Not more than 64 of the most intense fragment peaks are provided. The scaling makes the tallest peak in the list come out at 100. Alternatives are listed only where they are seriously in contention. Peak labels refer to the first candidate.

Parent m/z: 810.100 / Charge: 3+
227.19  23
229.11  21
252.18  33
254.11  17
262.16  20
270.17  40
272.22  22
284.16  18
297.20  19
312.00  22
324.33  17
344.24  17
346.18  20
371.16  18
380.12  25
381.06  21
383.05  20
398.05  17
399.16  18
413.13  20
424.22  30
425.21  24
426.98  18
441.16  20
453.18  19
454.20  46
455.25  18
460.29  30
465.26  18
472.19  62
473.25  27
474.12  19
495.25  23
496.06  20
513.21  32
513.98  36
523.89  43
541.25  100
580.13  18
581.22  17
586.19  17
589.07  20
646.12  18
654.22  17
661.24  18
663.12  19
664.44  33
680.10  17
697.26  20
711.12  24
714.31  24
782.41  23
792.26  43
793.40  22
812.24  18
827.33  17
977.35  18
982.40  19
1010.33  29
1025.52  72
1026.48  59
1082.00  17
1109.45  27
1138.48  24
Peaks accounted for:
262.16 → y2
472.19 → y4
714.31 → y6
827.33 → y7
1025.52 → y9
513.21 → y9^2+
1138.48 → y10
646.12 → b12^2+
697.26 → y6-NH3
312.00 → b3-NH3
792.26 → b15-H2O^2+
661.24 → b5-NH3 or y13-H2O^2+
473.25 → y4 iso1
1026.48 → y9 iso1
Best candidate: QEAYWLGQLGGSLPTLELPLDK, 90%
Modifications: none | Molecular formula: C112H174N26O34 | Monoisotopic mass: 2427.2686 Da | Bond coverage: 6 of 21 | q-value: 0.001 | Protein: Plipastatin synthase subunit B (ppsB, P39846) | Location: 1232-1253 | Species: Bacillus subtilis | Order not shown by the fragments: Q1-S12, P14-T15, E17-L18, P19-L20, D21-K22

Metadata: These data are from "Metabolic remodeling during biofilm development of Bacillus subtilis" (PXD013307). The sample comes from Bacillus subtilis subsp. subtilis NCIB 3610 = ATCC 6051 = DSM 10. Recorded for this sample: strain: NCIB 3610; material: pellicle biofilm cells; time: 32 h. The digest was prepared with trypsin. The spectra were recorded with HCD fragmentation. MS2 resolution: low (0.5 m/z tolerance).